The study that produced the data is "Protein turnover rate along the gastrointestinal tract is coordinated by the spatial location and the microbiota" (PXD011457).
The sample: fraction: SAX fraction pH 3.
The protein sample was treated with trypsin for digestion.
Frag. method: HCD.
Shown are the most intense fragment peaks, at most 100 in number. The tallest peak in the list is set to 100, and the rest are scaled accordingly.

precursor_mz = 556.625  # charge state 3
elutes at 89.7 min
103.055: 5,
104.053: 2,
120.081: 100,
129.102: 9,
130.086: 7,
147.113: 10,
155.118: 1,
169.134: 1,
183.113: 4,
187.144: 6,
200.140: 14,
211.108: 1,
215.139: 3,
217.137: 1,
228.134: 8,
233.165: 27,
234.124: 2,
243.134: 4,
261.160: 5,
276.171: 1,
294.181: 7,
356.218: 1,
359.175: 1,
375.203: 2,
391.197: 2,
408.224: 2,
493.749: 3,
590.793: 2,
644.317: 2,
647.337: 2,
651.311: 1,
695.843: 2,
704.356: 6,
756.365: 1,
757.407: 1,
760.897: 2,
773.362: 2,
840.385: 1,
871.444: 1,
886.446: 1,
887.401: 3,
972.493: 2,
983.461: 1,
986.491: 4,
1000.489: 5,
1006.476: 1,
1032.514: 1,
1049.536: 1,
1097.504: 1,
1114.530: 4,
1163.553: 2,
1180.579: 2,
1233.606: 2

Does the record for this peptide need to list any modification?
No, there is none to report.

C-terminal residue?
K = lysine.

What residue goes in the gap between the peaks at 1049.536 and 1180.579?
The gap comes to 131.043. The residue that fits is methionine (M), residue mass 131.040.

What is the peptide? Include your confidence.
FLNLMERLNENFK
Estimated confidence: near certain, 99%

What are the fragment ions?
147.113 = y1+ +K | 294.181 = y2+ +F | 408.224 = y3+ +N | 651.311 = y5+ +NE | 1049.536 = y8+ +ERL | 1180.579 = y9+ +M | 590.793 = y9++ | 647.337 = y10++ +L | 704.356 = y11++ +N | 760.897 = y12++ +L | 261.160 = b2+ +FL | 375.203 = b3+ +N | 129.102 = y1-H2O+ | 130.086 = y1-NH3+ | 276.171 = y2-H2O+ | 391.197 = y3-NH3+ | 1032.514 = y8-NH3+ | 1163.553 = y9-NH3+ | 695.843 = y11-NH3++ | 233.165 = a2+ | 200.140 = internal LN-CO | 228.134 = internal LN | 359.175 = internal NLM | 104.053 = imm. M | 120.081 = imm. F

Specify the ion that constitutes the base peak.
m/z 120.081 corresponds to imm. F, i.e. the immonium ion of phenylalanine.